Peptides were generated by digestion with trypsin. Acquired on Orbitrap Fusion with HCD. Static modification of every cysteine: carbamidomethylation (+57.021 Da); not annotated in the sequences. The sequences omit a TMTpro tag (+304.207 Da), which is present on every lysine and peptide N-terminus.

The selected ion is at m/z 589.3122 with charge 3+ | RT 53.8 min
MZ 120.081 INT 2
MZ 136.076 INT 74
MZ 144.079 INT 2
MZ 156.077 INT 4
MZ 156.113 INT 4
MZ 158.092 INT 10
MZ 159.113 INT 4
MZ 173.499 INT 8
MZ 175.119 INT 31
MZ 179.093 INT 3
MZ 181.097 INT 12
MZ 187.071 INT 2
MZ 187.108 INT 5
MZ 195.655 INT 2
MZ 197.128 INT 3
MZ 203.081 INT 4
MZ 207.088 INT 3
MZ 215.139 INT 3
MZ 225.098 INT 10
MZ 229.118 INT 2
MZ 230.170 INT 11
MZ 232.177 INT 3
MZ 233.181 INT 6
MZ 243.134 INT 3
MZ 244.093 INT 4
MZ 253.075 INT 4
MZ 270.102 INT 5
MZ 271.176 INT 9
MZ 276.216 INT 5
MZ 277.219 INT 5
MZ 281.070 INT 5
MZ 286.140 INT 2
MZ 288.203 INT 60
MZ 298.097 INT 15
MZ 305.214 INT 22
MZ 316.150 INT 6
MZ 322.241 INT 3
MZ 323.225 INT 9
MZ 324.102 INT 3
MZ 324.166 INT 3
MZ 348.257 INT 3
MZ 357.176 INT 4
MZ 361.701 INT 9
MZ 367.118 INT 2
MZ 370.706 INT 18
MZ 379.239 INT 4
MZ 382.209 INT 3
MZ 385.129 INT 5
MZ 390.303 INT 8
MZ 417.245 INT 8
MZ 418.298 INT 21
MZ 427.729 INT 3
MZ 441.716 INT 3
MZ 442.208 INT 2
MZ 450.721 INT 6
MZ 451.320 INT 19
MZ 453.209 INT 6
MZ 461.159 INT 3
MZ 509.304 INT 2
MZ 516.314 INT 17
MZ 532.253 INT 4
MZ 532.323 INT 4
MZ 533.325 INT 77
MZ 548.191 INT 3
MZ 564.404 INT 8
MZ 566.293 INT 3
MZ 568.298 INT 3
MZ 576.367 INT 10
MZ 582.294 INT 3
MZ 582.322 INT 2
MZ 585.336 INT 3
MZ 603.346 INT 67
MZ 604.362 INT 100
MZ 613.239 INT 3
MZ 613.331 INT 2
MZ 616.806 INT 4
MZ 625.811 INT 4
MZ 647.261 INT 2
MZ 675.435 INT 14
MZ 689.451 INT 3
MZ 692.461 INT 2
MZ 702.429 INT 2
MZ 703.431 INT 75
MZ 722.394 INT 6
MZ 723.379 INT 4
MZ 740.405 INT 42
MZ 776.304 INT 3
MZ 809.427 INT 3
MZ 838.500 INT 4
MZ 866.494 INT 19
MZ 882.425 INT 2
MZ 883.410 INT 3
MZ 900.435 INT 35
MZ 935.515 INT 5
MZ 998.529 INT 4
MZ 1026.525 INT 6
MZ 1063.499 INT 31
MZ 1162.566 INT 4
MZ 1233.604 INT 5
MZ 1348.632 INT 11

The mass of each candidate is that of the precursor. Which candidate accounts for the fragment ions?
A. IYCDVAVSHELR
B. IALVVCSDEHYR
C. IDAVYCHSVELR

It's C: IDAVYCHSVELR.

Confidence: 0.99
Labelled peaks: imm Y 136.08, y1-NH3 158.09, internal-SV-CO 159.11, y1 175.12, internal-DA 187.07, internal-SV 187.11, internal-HS-H2O 207.09, internal-EL-CO 215.14, internal-HS 225.10, internal-VE 229.12, internal-EL 243.13, internal-CH-CO 270.10, y2-NH3 271.18, internal-DAV 286.14, y2 288.20, internal-CH 298.10, cleaved tag 305.21, internal-SVE 316.15, internal-YC 324.10, internal-HSV 324.17, y6-H2O++ 361.70, internal-CHS-H2O 367.12, y6++ 370.71, internal-CHS 385.13, a1 390.30, y3 417.25, b1 418.30, y7-H2O++ 441.72, y7-NH3++ 442.21, y7++ 450.72, internal-HSVE 453.21, internal-YCH 461.16, y4 516.31, y8++ 532.25, b2 533.33, internal-YCHS 548.19, a3 576.37, b7++ 582.29, y5-H2O 585.34, y5 603.35, b3 604.36, b8-H2O++ 616.81, b8++ 625.81, a4 675.44, b4 703.43, y6-H2O 722.39, y6-NH3 723.38, y6 740.41, a5 838.50, b5 866.49, y7-H2O 882.43, y7-NH3 883.41, y7 900.44, a6 998.53, b6 1026.53, y8 1063.50, y9 1162.57, y10 1233.60, y11 1348.63